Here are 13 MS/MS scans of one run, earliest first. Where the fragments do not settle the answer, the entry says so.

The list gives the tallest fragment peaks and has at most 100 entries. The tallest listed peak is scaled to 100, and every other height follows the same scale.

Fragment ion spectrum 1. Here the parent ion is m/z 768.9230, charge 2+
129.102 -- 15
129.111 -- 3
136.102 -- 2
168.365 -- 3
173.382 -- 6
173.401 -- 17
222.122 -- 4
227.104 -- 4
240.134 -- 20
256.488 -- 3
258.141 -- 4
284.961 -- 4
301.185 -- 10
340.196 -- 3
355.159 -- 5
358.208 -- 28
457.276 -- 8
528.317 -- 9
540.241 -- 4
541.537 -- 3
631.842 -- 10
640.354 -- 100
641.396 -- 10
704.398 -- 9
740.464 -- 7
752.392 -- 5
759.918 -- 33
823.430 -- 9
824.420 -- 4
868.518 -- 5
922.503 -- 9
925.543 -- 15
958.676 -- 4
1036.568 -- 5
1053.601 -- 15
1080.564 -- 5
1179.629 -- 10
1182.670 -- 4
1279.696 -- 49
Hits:
#1 EKPQ(+0.98)QGQVLAVGPGK: 95%
Molecular formula: C67H113N19O22
Mass error: +0.4 ppm
Bond coverage: 11 of 14
Observed mass: 1535.831 Da
Residues whose order the peaks leave open: P3-Q4, P13-K15
Fragment assignments: y3 (301.19) | y4 (358.21) | y5 (457.28) | y6 (528.32) | y7 (641.40) | y8 (740.46) | y9 (868.52) | y10 (925.54) | y11 (1053.60) | y13 (1279.70) | y13(2+) (640.35) | y14(2+) (704.40) | b2 (258.14) | b10 (1080.56) | b11 (1179.63) | y1-H2O (129.10) | y4-H2O (340.20) | y11-NH3 (1036.57) | y13-NH3(2+) (631.84) | b2-H2O (240.13) | prec-H2O(2+) (759.92) | internal PQ(+0.98) (227.10) | internal PQ(+0.98)Q (355.16) | internal PQ(+0.98)QGQ (540.24)

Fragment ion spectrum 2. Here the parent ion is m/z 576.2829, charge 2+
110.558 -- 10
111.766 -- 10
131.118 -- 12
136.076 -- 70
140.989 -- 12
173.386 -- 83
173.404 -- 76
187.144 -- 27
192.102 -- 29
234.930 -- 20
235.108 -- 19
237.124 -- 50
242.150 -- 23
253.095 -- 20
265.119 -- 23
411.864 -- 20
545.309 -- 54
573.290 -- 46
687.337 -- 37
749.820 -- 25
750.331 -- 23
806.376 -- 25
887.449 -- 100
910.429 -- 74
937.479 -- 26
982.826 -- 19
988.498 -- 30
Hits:
#1 YTSLNPDDVK: 85%
Molecular formula: C50H78N12O19
Mass error: +0.5 ppm
Bond coverage: 4 of 9
Observed mass: 1150.551 Da
Residues whose order the peaks leave open: S3-L4, P6-K10
Fragment assignments: y5 (573.29) | y6 (687.34) | y8 (887.45) | y9 (988.50) | b2 (265.12) | a2 (237.12) | Imm-Y (136.08)

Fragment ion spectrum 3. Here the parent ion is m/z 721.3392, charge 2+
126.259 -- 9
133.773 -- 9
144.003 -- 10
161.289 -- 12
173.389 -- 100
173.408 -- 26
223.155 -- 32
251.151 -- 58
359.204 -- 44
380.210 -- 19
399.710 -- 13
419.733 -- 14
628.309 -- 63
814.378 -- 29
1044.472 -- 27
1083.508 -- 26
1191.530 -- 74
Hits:
#1 HLFVDSDPGDPSR: 90%
Molecular formula: C62H92N18O22
Mass error: +0.3 ppm
Bond coverage: 4 of 12
Observed mass: 1440.664 Da
Residues whose order the peaks leave open: H1-L2, V4-D7, P8-D10, P11-R13
Fragment assignments: y3 (359.20) | y6 (628.31) | y10 (1044.47) | y11 (1191.53) | b2 (251.15) | b7 (814.38) | b3-H2O (380.21) | a2 (223.16)

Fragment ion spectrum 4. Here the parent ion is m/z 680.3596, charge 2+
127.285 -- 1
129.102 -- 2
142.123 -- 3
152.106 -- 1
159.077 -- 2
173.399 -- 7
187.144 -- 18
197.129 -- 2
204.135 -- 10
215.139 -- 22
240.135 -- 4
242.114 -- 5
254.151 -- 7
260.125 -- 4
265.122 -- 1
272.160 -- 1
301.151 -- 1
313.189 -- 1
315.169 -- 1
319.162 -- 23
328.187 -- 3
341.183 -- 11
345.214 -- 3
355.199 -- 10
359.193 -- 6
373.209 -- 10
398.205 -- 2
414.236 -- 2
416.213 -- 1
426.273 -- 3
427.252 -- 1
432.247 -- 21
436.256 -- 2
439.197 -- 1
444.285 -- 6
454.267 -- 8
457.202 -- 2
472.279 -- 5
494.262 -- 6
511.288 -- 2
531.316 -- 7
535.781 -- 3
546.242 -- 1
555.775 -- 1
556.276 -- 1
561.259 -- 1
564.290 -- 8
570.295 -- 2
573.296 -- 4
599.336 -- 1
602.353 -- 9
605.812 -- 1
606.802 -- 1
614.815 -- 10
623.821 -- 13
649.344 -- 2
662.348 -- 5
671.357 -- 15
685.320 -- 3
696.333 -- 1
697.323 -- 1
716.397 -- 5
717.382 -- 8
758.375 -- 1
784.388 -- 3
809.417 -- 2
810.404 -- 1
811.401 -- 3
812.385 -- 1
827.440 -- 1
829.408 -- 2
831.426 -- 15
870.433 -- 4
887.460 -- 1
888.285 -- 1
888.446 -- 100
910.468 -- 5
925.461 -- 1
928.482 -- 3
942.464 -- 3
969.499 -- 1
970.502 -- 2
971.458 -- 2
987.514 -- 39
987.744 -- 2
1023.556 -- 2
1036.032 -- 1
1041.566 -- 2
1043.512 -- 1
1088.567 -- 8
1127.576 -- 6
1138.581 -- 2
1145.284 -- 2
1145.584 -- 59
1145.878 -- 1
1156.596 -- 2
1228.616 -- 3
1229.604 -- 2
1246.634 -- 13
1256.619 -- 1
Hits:
#1 ITGTVGN(+0.98)NAVLN(+0.98)GK: 65%
#2 ITGTVGNN(+0.98)AVLN(+0.98)GK: 30%
Too few site-determining ions to place the modification firmly.
Observed mass: 1358.705 Da
Fragment assignments, assuming the first: y2 (204.14) | y3 (319.16) | y4 (432.25) | y5 (531.32) | y6 (602.35) | y7 (716.40) | y8 (831.43) | y8(2+) (416.21) | y9 (888.45) | y10 (987.51) | y10(2+) (494.26) | y11 (1088.57) | y12 (1145.58) | y12(2+) (573.30) | y13 (1246.63) | y13(2+) (623.82) | b2 (215.14) | b3 (272.16) | b4 (373.21) | b5 (472.28) | b8 (758.38) | b9 (829.41) | b10 (928.48) | b11 (1041.57) | b12 (1156.60) | y1-H2O (129.10) | y3-H2O (301.15) | y4-H2O (414.24) | y11-H2O(2+) (535.78) | y12-H2O (1127.58) | y12-H2O(2+) (564.29) | y13-H2O (1228.62) | y13-NH3 (1229.60) | y13-H2O(2+) (614.82) | b2-H2O (197.13) | b3-H2O (254.15) | b4-H2O (355.20) | b5-H2O (454.27) | b6-H2O (511.29) | b9-H2O (811.40) | b9-NH3 (812.39) | b10-H2O (910.47) | b11-H2O (1023.56) | b12-H2O (1138.58) | a2 (187.14) | a4 (345.21) | a5 (444.29) | prec-H2O(2+) (671.36) | internal TG (159.08) | internal TGT-H2O (242.11) | internal TGT (260.13) | internal GTVG (315.17) | internal VLN(+0.98) (328.19) | internal TGTV (359.19)

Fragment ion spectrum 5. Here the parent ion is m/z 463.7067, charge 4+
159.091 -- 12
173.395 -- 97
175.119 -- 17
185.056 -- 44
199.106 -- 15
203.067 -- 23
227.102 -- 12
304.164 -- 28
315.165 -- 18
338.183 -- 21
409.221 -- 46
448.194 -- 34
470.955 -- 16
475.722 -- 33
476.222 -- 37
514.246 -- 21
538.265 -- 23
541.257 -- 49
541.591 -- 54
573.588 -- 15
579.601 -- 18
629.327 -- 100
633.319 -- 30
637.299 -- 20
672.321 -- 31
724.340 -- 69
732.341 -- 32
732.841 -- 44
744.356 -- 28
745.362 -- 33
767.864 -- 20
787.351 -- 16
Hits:
#1 DDSAGYRHPEWEAYR: 99%
Molecular formula: C81H110N24O27
Mass error: +0.3 ppm
Bond coverage: 10 of 14
Observed mass: 1850.798 Da
Residues whose order the peaks leave open: G5-H8, P9-E10
Fragment assignments: y1 (175.12) | y2 (338.18) | y3 (409.22) | y4 (538.27) | y5 (724.34) | y7(2+) (475.72) | y11(2+) (732.34) | y12(2+) (767.86) | y13(3+) (541.26) | y14(3+) (579.60) | a2 (203.07) | Imm-W (159.09) | y7(2+) isotope (476.22) | y13(3+) isotope (541.59) | y11(2+) isotope (732.84)

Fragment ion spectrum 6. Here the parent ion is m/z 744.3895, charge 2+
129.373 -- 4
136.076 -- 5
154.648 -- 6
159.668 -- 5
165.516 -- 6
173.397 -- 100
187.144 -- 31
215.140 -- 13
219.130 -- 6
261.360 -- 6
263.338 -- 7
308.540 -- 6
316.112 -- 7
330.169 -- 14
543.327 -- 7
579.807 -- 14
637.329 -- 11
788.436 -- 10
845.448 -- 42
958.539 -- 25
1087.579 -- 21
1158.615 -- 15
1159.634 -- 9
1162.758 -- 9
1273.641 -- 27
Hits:
#1 TLDAELGNLRQ(+0.98)EK: 70%
#2 TLDAELGN(+0.98)LRQEK: 25%
Too few site-determining ions to place the modification firmly.
Observed mass: 1486.764 Da
Fragment assignments, assuming the first: y6 (788.44) | y7 (845.45) | y8 (958.54) | y9 (1087.58) | y10 (1158.62) | y10(2+) (579.81) | y11 (1273.64) | y11(2+) (637.33) | b2 (215.14) | b3 (330.17) | a2 (187.14)

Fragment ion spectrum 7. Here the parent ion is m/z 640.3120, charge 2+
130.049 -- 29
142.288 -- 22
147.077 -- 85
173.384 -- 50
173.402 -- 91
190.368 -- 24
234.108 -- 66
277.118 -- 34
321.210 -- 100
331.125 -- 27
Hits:
#1 EFLTQAQIDSQ: 85%
Molecular formula: C55H86N14O21
Mass error: +0.2 ppm
Bond coverage: 3 of 10
Observed mass: 1278.609 Da
Residues whose order the peaks leave open: E1-F2, L3-D9
Fragment assignments: y1 (147.08) | y2 (234.11) | b2 (277.12) | y1-NH3 (130.05) | y3-H2O (331.13)

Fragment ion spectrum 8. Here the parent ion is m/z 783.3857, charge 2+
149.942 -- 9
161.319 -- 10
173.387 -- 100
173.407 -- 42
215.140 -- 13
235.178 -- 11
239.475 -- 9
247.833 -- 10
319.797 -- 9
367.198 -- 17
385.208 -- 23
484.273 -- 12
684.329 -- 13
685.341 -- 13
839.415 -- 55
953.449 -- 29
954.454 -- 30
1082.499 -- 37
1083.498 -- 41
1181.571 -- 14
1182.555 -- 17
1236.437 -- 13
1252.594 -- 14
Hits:
#1 ELAAVENPGGELMVH: 90%
Molecular formula: C67H108N18O23S
Mass error: +0.8 ppm
Bond coverage: 6 of 14
Observed mass: 1564.757 Da
Residues whose order the peaks leave open: E1-A3, P8-G9, G10-H15
Fragment assignments: y6 (685.34) | y8 (839.42) | y9 (953.45) | y10 (1082.50) | y11 (1181.57) | y12 (1252.59) | b4 (385.21) | b5 (484.27) | b4-H2O (367.20) | a2 (215.14) | y9 isotope (954.45) | y10 isotope (1083.50)

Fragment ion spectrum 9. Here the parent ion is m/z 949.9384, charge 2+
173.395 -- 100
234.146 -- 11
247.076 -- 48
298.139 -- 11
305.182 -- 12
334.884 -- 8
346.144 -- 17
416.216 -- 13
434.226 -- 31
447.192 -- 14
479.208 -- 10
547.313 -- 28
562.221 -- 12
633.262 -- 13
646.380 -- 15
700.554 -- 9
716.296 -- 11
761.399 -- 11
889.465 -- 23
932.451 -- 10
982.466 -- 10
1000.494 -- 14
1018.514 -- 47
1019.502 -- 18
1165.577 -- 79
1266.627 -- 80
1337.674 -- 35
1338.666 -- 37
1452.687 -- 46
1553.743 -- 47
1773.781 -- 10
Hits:
#1 MDVTDATFEQDVIEASK: 99%
Molecular formula: C80H127N19O32S
Mass error: +0.4 ppm
Bond coverage: 13 of 16
Observed mass: 1897.862 Da
Residues whose order the peaks leave open: M1-D2, Q10-D11, S16-K17
Fragment assignments: y2 (234.15) | y3 (305.18) | y4 (434.23) | y5 (547.31) | y6 (646.38) | y8 (889.47) | y9 (1018.51) | y10 (1165.58) | y11 (1266.63) | y12 (1337.67) | y13 (1452.69) | y14 (1553.74) | b2 (247.08) | b3 (346.14) | b4 (447.19) | b5 (562.22) | b6 (633.26) | y4-H2O (416.22) | y9-H2O (1000.49) | b7-H2O (716.30) | y12 isotope (1338.67)

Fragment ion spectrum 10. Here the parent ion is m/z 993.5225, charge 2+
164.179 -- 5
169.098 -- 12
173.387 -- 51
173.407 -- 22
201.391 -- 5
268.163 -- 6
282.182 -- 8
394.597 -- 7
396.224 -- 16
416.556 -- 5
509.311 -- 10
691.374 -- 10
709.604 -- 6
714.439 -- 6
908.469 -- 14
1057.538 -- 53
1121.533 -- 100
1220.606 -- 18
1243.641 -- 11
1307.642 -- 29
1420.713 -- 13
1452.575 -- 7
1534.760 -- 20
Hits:
#1 VAPALNLSVPM(+15.99)WGLSGTEK: 65%
#2 VAPALNLSVPMW(+15.99)GLSGTEK: 20%
Too few site-determining ions to place the modification firmly.
Observed mass: 1985.030 Da
Fragment assignments, assuming the first: y7 (691.37) | y10 (1121.53) | y11 (1220.61) | y12 (1307.64) | y13 (1420.71) | y14 (1534.76) | y17(2+) (908.47) | b3 (268.16) | y10-CH4SO (1057.54) | y12-CH4SO (1243.64) | internal AP (169.10) | internal PAL (282.18) | internal PALN (396.22) | internal PALNL (509.31)

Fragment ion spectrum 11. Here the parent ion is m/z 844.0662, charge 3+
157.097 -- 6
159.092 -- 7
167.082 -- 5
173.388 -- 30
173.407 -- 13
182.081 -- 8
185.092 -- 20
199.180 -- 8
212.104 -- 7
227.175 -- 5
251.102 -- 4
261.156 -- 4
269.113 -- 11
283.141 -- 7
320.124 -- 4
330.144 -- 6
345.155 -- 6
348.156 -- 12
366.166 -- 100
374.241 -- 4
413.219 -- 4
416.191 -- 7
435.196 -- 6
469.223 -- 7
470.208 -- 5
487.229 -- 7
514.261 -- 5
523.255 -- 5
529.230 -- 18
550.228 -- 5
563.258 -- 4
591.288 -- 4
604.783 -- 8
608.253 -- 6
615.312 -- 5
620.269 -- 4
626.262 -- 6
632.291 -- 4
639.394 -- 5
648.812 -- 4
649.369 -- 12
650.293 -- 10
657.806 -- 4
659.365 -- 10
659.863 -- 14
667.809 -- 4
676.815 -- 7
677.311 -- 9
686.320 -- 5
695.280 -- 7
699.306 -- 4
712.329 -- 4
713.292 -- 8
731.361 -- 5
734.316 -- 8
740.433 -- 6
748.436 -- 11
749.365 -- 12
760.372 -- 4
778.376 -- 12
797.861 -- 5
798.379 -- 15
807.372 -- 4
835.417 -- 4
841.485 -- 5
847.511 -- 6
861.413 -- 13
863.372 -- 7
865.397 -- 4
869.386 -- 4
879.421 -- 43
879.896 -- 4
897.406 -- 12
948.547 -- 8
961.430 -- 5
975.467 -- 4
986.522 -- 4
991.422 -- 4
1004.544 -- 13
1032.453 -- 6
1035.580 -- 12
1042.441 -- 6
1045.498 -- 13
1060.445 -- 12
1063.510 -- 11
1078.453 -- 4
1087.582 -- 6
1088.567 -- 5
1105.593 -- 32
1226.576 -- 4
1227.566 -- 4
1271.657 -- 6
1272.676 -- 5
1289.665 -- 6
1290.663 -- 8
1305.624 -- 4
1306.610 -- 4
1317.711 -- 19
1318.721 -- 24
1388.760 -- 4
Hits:
#1 LLPPFATTYTPSYSGAGGGYYPSY: 99%
Molecular formula: C121H164N24O36
Mass error: +1.1 ppm
Bond coverage: 13 of 23
Observed mass: 2529.177 Da
Residues whose order the peaks leave open: P3-A6, P11-S12, G15-Y20
Fragment assignments: y1 (182.08) | y2 (269.11) | y3 (366.17) | y4 (529.23) | y10 (991.42) | y11 (1078.45) | b2 (227.18) | b6 (639.39) | b7 (740.43) | b8 (841.49) | b9 (1004.54) | b10 (1105.59) | b12 (1289.67) | y2-H2O (251.10) | y3-H2O (348.16) | y11-H2O (1060.45) | b9-H2O (986.52) | b10-H2O (1087.58) | b12-H2O (1271.66) | a2 (199.18) | internal PPFA (413.22) | internal PPFATT (615.31) | b12 isotope (1290.66)

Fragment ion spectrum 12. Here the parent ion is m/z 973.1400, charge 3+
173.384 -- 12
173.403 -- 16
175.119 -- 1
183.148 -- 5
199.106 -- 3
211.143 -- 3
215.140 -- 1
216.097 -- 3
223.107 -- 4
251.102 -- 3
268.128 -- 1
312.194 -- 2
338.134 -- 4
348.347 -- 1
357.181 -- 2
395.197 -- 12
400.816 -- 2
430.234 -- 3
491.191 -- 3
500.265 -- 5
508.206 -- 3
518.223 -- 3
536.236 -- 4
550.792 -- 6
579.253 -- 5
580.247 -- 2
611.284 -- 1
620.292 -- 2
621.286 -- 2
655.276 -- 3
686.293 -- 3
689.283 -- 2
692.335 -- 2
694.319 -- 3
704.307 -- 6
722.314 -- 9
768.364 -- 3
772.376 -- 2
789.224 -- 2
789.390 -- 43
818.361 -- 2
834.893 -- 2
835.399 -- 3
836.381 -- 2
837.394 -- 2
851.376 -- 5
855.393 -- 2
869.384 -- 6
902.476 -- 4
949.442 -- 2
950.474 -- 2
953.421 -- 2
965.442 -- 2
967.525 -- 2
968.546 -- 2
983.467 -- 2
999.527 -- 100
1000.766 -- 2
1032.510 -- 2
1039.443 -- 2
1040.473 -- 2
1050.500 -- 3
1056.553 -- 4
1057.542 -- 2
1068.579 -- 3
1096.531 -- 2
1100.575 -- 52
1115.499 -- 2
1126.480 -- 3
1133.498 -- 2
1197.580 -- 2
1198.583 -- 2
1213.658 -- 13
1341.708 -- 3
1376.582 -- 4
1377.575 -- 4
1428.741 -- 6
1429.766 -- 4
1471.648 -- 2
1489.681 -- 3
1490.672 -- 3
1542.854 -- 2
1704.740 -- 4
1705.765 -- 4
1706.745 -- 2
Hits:
#1 SYSPTWFTYNELSQITPLPIAW(+31.99)DR: 90%
Molecular formula: C136H193N31O41
Mass error: +0.4 ppm
Bond coverage: 17 of 23
Observed mass: 2916.398 Da
Residues whose order the peaks leave open: S1-Y2, P4-T5, T8-Y9, N10-E11, A21-D23
Fragment assignments: y1 (175.12) | y4 (579.25) | y5 (692.34) | y6 (789.39) | y6(2+) (395.20) | y7 (902.48) | y8 (999.53) | y8(2+) (500.27) | y9 (1100.58) | y9(2+) (550.79) | y10 (1213.66) | y11 (1341.71) | y12 (1428.74) | b2 (251.10) | b3 (338.13) | b5 (536.24) | b6 (722.31) | b7 (869.38) | b9 (1133.50) | b11 (1376.58) | b12 (1489.68) | b14 (1704.74) | y3-NH3 (491.19) | b5-H2O (518.22) | b6-H2O (704.31) | b7-H2O (851.38) | b9-H2O (1115.50) | b12-H2O (1471.65) | a2 (223.11) | a6 (694.32) | internal PL-CO (183.15) | internal PT (199.11) | internal PL (211.14) | internal IT (215.14) | internal SQ (216.10) | internal ITP (312.19) | internal TYNE (508.21) | b11 isotope (1377.58) | b12 isotope (1490.67)

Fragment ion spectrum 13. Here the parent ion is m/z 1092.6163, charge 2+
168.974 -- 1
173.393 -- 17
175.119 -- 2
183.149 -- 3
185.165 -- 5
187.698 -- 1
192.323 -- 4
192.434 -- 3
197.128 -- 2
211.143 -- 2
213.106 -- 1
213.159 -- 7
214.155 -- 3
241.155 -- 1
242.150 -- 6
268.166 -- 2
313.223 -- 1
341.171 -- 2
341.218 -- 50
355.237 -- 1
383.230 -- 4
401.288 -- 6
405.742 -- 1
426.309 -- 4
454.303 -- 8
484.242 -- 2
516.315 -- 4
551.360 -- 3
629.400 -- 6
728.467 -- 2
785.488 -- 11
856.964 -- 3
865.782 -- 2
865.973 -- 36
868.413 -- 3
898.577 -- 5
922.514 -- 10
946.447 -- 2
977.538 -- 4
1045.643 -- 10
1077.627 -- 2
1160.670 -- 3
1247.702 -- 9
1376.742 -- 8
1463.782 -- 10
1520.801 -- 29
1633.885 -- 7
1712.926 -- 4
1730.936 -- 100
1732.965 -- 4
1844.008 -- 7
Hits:
#1 VIQLPIGSESDFLGVIDLLR: 99%
Molecular formula: C100H166N24O30
Mass error: -1.0 ppm
Bond coverage: 17 of 19
Observed mass: 2183.218 Da
Residues whose order the peaks leave open: V1-I2
Fragment assignments: y1 (175.12) | y3 (401.29) | y4 (516.32) | y5 (629.40) | y6 (728.47) | y7 (785.49) | y8 (898.58) | y9 (1045.64) | y10 (1160.67) | y11 (1247.70) | y12 (1376.74) | y13 (1463.78) | y14 (1520.80) | y15 (1633.89) | y16 (1730.94) | y16(2+) (865.97) | y17 (1844.01) | y17(2+) (922.51) | b2 (213.16) | b3 (341.22) | b4 (454.30) | b5 (551.36) | y16-H2O (1712.93) | y16-H2O(2+) (856.96) | y18-H2O(2+) (977.54) | a2 (185.17) | a3 (313.22) | a4 (426.31) | internal LP-CO (183.15) | internal LP (211.14) | internal IQ-CO (214.16) | internal IQ (242.15) | internal PIG (268.17) | internal IQL (355.24) | internal PIGSE (484.24)

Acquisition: The sample is from Ferrimicrobium acidiphilum DSM 19497. Conditions of this sample: run type: fraction series; strain: DSM 19497; material: cells; fraction: basic reverse phase fraction 05. Proteolysis was carried out with trypsin. Instrument: Orbitrap Fusion, HCD.